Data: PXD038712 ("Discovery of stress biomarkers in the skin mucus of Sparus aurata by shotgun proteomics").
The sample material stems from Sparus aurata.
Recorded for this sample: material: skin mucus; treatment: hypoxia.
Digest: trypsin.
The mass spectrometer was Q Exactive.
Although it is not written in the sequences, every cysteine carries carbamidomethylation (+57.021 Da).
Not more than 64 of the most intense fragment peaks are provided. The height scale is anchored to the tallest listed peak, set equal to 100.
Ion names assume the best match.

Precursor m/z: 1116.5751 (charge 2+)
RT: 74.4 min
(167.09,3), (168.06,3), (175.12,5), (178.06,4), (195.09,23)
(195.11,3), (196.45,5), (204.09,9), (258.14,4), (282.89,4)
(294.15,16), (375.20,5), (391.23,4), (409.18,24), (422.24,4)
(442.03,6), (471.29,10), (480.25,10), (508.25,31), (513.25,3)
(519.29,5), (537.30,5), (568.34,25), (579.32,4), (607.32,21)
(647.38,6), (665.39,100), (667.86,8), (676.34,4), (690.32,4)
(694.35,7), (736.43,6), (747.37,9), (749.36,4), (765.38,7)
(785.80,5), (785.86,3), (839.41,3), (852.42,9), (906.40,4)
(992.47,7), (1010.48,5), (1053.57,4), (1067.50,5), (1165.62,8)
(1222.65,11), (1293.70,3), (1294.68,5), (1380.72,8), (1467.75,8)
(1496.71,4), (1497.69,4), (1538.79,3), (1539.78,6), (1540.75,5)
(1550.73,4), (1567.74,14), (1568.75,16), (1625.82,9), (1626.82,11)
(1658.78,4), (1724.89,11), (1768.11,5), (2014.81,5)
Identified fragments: {"y4": 471.29, "y5 +P": 568.34, "y6 +P": 665.39, "y7 +A": 736.43, "y11": 1165.62, "y12 +G": 1222.65, "y13 +A": 1293.70, "y14 +S": 1380.72, "y15 +S": 1467.75, "y16 +A": 1538.79, "y17 +S": 1625.82, "y18 +V": 1724.89, "b2 +GH": 195.09, "b3 +V": 294.15, "b4 +D": 409.18, "b5 +V": 508.25, "b6 +V": 607.32, "b7 +S": 694.35, "b8 +A": 765.38, "b9 +S": 852.42, "b11 +SA": 1010.48, "b12 +G": 1067.50, "b16": 1496.71, "b17 +A": 1567.74, "y2-NH3": 258.14, "b7-H2O": 676.34, "b8-H2O": 747.37, "b11-H2O": 992.47, "a2": 167.09, "a5": 480.25, "a6": 579.32, "int. PP": 195.11, "int. PPPV": 391.23, "int. PPVQ": 422.24, "int. PPPVQ": 519.29, "b17+i": 1568.75, "y17+i": 1626.82}
First choice: GHVDVVSASSAGPANFAPPPVQK
Match confidence: 99%
Lower-ranked matches: none in contention
Modified residues: none
Chemical formula: C99H154N28O31
Precursor error: +1.0 ppm
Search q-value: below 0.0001
Source protein: Calpastatin (cast, A0A671UB59)
Residues: 322-344
Species: Sparus aurata
Order not shown by the fragments: G1-H2, P13-F16, P20-K23